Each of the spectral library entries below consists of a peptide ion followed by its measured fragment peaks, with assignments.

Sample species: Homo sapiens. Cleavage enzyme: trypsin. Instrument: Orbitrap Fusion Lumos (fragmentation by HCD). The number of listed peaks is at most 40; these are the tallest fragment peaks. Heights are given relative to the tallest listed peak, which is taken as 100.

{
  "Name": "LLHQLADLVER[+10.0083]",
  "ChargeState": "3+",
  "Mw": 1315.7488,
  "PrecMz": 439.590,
  "peak_list": [[110.071,13,"imm H"],[120.081,22],[129.102,8],[136.076,11],[143.118,36],[147.113,10],[171.113,9],[185.128,43,"y(1)"],[199.181,8,"a(2)"],[201.124,23,"int. DL-CO"],[229.119,13,"int. DL"],[251.150,16,"int. LH"],[260.198,20],[266.125,21,"int. HQ"],[278.135,8],[280.682,18],[289.195,47],[296.151,10],[314.171,52,"y(2)"],[324.714,13],[364.235,25,"b(3)"],[375.226,12],[379.210,20,"int. LHQ"],[381.263,10],[413.239,100,"y(3)"],[449.183,26],[451.233,11],[492.294,39,"b(4)"],[526.324,53,"y(4)"],[561.305,16],[563.331,10],[565.275,13],[605.378,24,"b(5)"],[641.351,83,"y(5)"],[676.407,8],[708.372,44],[712.388,21,"y(6)"],[748.395,15],[791.440,28,"b(7)"],[953.529,10,"y(8)"]]
}
Estimated confidence: 99%

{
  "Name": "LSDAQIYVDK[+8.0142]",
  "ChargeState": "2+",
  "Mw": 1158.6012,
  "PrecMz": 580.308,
  "peak_list": [[120.080,20],[129.102,18],[136.075,19,"imm Y"],[137.116,22,"y(1)-H2O"],[173.128,56,"a(2)"],[175.118,11],[186.123,11],[193.097,12],[201.123,39,"b(2)"],[219.149,19],[260.040,11],[270.153,25,"y(2)"],[288.203,17],[298.140,12,"b(3)-H2O"],[314.673,11,"y(5)-NH3(2+)"],[315.129,14,"int. DAQ"],[316.149,16,"b(3)"],[369.222,19,"y(3)"],[402.164,10,"int. SDAQ"],[428.215,12,"int. DAQI"],[515.249,13,"b(5)"],[532.286,49,"y(4)"],[545.305,46],[601.309,10],[628.342,33],[645.370,27,"y(5)"],[692.339,35],[706.338,12],[756.401,13,"y(6)-NH3"],[760.405,20],[773.430,20,"y(6)"],[812.434,10],[844.466,27,"y(7)"],[931.438,20],[940.434,16],[946.509,10],[949.437,12],[959.496,64,"y(8)"],[1028.515,10,"y(9)-H2O"],[1046.524,100,"y(9)"]]
}
Estimated confidence: 99%

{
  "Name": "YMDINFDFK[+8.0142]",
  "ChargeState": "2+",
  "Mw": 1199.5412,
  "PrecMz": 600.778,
  "peak_list": [[120.081,19,"imm F"],[129.103,5],[136.076,81,"imm Y"],[175.119,6],[183.113,5],[183.150,8],[200.140,22,"int. IN-CO"],[201.124,10,"int. DI-CO"],[219.113,89],[223.108,7],[228.135,5,"int. IN"],[229.120,6,"int. DI"],[262.120,8,"int. NF"],[267.117,80,"a(2)"],[295.112,11,"b(2)"],[302.196,31,"y(2)"],[343.163,12,"int. DIN"],[377.147,10,"int. NFD"],[410.140,17,"b(3)"],[417.224,13,"y(3)"],[441.773,5],[442.275,7],[451.232,17],[466.268,11],[490.231,6,"int. DINF"],[564.301,19],[605.260,7],[678.337,26,"y(5)"],[685.329,6],[699.370,6],[742.457,7],[791.421,19,"y(6)"],[793.382,5],[794.375,12],[804.378,7],[812.450,6],[905.454,6],[906.448,100,"y(7)"],[931.526,10],[1037.488,32,"y(8)"]]
}
Estimated confidence: 99%

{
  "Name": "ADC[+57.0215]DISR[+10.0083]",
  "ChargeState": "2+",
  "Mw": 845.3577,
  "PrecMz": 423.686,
  "peak_list": [[129.102,100],[130.086,10],[133.043,13,"imm C(cam)"],[136.076,8],[137.116,15],[141.066,22],[147.113,17],[159.076,14,"a(2)"],[173.128,9],[175.119,17],[183.149,8],[185.127,16,"y(1)"],[187.071,10,"b(2)"],[197.128,10],[201.123,8],[234.145,16],[259.093,7],[270.149,13],[272.159,23,"y(2)"],[276.065,12],[347.230,10],[358.696,9],[367.211,14],[385.244,35,"y(3)"],[406.166,25],[429.247,10],[430.249,12],[476.273,8],[500.272,48,"y(4)"],[503.296,26],[544.304,9],[587.309,14],[597.326,9],[605.316,50],[618.323,56],[660.303,53,"y(5)"],[673.364,8],[717.391,27],[733.411,29],[775.331,19,"y(6)"]]
}
Estimated confidence: 99%